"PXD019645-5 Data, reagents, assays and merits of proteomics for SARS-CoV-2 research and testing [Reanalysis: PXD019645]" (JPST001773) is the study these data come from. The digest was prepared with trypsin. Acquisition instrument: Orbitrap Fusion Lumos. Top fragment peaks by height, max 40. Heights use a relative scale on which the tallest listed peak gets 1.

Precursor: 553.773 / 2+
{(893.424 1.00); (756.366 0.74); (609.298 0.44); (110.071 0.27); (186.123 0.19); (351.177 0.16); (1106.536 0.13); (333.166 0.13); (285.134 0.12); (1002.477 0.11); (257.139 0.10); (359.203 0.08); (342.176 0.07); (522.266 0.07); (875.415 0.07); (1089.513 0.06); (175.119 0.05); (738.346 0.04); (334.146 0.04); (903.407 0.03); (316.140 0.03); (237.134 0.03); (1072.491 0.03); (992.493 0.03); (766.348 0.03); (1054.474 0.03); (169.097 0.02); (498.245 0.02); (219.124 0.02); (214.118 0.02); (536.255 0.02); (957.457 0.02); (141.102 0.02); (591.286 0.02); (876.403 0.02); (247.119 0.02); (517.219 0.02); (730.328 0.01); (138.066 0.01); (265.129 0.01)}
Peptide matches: {"NVHFSYPSR": "99%"}
Matched intensity: 88% | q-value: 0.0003
Ions assigned: 110.071 is Imm-H; 175.119 is y1; 186.123 is a2; 214.118 is b2; 237.134 is internal VH; 257.139 is internal HF-CO; 285.134 is internal HF; 333.166 is b3-H2O; 334.146 is b3-NH3; 342.176 is y3-NH3; 351.177 is b3; 359.203 is y3; 498.245 is b4; 522.266 is y4; 591.286 is y5-H2O; 609.298 is y5; 730.328 is b6-H2O; 756.366 is y6; 875.415 is y7-H2O; 876.403 is y7-NH3; 893.424 is y7; 992.493 is y8; 1106.536 is prec